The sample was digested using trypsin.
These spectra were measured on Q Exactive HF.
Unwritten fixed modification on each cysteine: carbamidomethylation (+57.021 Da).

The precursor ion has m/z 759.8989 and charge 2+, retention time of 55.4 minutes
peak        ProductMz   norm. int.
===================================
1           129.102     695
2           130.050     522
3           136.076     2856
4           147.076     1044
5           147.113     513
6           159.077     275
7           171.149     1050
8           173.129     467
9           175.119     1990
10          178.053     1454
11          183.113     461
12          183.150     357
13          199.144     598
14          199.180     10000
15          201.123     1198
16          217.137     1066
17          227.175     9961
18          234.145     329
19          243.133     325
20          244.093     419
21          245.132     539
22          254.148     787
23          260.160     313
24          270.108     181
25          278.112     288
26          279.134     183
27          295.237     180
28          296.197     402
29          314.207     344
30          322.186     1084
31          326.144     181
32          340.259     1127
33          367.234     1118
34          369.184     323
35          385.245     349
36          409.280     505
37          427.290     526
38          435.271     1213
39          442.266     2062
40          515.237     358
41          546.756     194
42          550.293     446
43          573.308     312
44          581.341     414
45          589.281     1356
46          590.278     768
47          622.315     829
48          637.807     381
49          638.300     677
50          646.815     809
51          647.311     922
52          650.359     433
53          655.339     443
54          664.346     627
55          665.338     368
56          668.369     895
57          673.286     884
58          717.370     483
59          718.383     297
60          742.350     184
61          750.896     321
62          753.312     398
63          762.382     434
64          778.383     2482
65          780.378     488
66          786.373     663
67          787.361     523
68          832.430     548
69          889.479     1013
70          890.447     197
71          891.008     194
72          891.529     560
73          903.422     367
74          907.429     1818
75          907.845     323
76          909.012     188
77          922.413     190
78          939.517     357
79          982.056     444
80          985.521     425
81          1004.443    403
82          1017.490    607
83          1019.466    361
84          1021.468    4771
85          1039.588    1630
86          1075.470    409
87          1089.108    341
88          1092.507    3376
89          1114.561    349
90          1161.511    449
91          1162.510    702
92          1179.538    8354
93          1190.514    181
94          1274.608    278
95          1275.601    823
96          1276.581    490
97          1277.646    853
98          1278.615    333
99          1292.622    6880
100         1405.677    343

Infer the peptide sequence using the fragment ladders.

The precursor, m/z 759.8989 with charge state 2+, has neutral mass 1517.783 Da.

From a start of water plus a proton (19.018), the y ions read from the C-terminal end:
y1 175.119: +156.101 = R
y2 322.186: +147.067 = F
y3 435.271: +113.085 = L/I
y4 550.293: +115.022 = D
y5 664.346: +114.053 = N
y6 778.383: +114.037 = N
y7 907.429: +129.046 = E
y8 1021.468: +114.039 = N
y9 1092.507: +71.039 = A
y10 1179.538: +87.031 = S
y11 1292.622: +113.084 = L/I
What is left from the last y ion to MH+: 226.17 = a mass that would fit L/I + L/I

From the N-terminus, the b series, with one proton (1.007) as its origin:
b2 227.175: +226.168 = a mass that would fit L/I + L/I
b3 340.259: +113.084 = L/I
b4 427.290: +87.031 = S

Putting the steps together: {226.168}LSANENNDLFR. This is not a full sequence. L is written for L/I.

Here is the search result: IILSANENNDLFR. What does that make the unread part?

226.168 = II (calculated 226.168)
The peptide's calculated mass is 1517.784 Da.

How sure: confident, 99%
Assignments:
175.119  y1
322.186  y2
435.271  y3
550.293  y4
664.346  y5
778.383  y6
907.429  y7
1021.468  y8
1092.507  y9
546.756  y9^2
1179.538  y10
590.278  y10^2
1292.622  y11
646.815  y11^2
227.175  b2
340.259  b3
427.290  b4
647.311  y5-NH3
1004.443  y8-NH3
1075.470  y9-NH3
1162.510  y10-NH3
1274.608  y11-H2O
1275.601  y11-NH3
637.807  y11-H2O^2
638.300  y11-NH3^2
409.280  b4-H2O
199.180  a2
750.896  precursor-H2O^2
159.077  internal SA
173.129  internal LS-CO
183.113  internal LS-H2O
201.123  internal LS
244.093  internal NE
296.197  internal ILS-H2O
314.207  internal ILS
385.245  internal ILSA